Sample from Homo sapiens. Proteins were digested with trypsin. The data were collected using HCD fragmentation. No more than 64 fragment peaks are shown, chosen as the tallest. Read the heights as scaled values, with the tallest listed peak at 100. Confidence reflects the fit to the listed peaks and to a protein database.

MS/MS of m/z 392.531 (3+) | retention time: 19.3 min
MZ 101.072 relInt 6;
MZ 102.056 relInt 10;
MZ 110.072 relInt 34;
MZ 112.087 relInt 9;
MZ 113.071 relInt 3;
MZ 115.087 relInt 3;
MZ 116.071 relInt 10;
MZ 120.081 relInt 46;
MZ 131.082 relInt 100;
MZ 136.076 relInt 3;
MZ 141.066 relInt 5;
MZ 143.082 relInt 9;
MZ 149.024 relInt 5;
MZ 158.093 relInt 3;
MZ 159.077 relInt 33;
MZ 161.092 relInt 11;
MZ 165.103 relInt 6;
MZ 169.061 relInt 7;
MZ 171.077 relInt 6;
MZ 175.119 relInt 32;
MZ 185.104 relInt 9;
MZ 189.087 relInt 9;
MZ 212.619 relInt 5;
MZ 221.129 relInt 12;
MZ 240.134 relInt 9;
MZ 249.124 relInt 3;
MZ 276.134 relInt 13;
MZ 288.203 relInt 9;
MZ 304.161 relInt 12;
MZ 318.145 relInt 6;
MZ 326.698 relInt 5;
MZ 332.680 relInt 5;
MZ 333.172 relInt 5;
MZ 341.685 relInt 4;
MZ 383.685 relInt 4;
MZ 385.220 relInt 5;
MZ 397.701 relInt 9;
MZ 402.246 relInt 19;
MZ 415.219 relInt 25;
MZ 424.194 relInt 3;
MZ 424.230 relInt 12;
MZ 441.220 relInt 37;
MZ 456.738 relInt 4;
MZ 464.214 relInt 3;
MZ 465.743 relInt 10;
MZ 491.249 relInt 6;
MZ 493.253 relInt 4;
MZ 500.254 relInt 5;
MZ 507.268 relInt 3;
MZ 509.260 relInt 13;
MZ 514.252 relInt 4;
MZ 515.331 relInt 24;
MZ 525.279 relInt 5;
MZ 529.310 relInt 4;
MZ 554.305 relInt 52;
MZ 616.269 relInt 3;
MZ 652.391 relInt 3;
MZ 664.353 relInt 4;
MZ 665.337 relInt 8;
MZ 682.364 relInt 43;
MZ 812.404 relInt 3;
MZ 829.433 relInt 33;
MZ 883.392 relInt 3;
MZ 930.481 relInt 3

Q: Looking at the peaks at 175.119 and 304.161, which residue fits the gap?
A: The step is 129.042; glutamate (E) has residue mass 129.043 and matches it.

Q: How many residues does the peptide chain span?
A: A total of 10 residues.

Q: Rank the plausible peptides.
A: SASTFQIHER
P(correct): 0.99

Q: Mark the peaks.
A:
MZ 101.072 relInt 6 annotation Imm-Q;
MZ 102.056 relInt 10 annotation Imm-E;
MZ 110.072 relInt 34 annotation Imm-H;
MZ 112.087 relInt 9 annotation Imm-R-NH3;
MZ 113.071 relInt 3 annotation unknown;
MZ 115.087 relInt 3 annotation unknown;
MZ 116.071 relInt 10 annotation unknown;
MZ 120.081 relInt 46 annotation Imm-F;
MZ 131.082 relInt 100 annotation a2;
MZ 136.076 relInt 3 annotation unknown;
MZ 141.066 relInt 5 annotation b2-H2O;
MZ 143.082 relInt 9 annotation unknown;
MZ 149.024 relInt 5 annotation unknown;
MZ 158.093 relInt 3 annotation y1-NH3;
MZ 159.077 relInt 33 annotation b2;
MZ 161.092 relInt 11 annotation internal-ST-CO;
MZ 165.103 relInt 6 annotation unknown;
MZ 169.061 relInt 7 annotation unknown;
MZ 171.077 relInt 6 annotation internal-ST-H2O;
MZ 175.119 relInt 32 annotation y1;
MZ 185.104 relInt 9 annotation unknown;
MZ 189.087 relInt 9 annotation internal-ST;
MZ 212.619 relInt 5 annotation unknown;
MZ 221.129 relInt 12 annotation internal-TF-CO;
MZ 240.134 relInt 9 annotation unknown;
MZ 249.124 relInt 3 annotation internal-TF;
MZ 276.134 relInt 13 annotation internal-FQ;
MZ 288.203 relInt 9 annotation unknown;
MZ 304.161 relInt 12 annotation y2;
MZ 318.145 relInt 6 annotation unknown;
MZ 326.698 relInt 5 annotation unknown;
MZ 332.680 relInt 5 annotation y5-H2O++;
MZ 333.172 relInt 5 annotation y5-NH3++;
MZ 341.685 relInt 4 annotation y5++;
MZ 383.685 relInt 4 annotation unknown;
MZ 385.220 relInt 5 annotation unknown;
MZ 397.701 relInt 9 annotation unknown;
MZ 402.246 relInt 19 annotation unknown;
MZ 415.219 relInt 25 annotation y6++;
MZ 424.194 relInt 3 annotation y3-NH3;
MZ 424.230 relInt 12 annotation unknown;
MZ 441.220 relInt 37 annotation y3;
MZ 456.738 relInt 4 annotation y7-H2O++;
MZ 464.214 relInt 3 annotation internal-STFQ;
MZ 465.743 relInt 10 annotation y7++;
MZ 491.249 relInt 6 annotation unknown;
MZ 493.253 relInt 4 annotation unknown;
MZ 500.254 relInt 5 annotation y8-H2O++;
MZ 507.268 relInt 3 annotation unknown;
MZ 509.260 relInt 13 annotation y8++;
MZ 514.252 relInt 4 annotation unknown;
MZ 515.331 relInt 24 annotation unknown;
MZ 525.279 relInt 5 annotation unknown;
MZ 529.310 relInt 4 annotation unknown;
MZ 554.305 relInt 52 annotation y4;
MZ 616.269 relInt 3 annotation unknown;
MZ 652.391 relInt 3 annotation unknown;
MZ 664.353 relInt 4 annotation y5-H2O;
MZ 665.337 relInt 8 annotation y5-NH3;
MZ 682.364 relInt 43 annotation y5;
MZ 812.404 relInt 3 annotation y6-NH3;
MZ 829.433 relInt 33 annotation y6;
MZ 883.392 relInt 3 annotation unknown;
MZ 930.481 relInt 3 annotation y7

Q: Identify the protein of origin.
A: Zinc finger protein 136 (ZNF136, P52737), residues 347 to 356.

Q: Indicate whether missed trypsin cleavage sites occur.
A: No.

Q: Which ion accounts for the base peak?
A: m/z 131.082 corresponds to a2, i.e. the first 2 residues (SA), charge 1+, minus CO.

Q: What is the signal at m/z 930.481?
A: The ion y7 accounts for m/z 930.481: the last 7 residues (TFQIHER), charge 1+.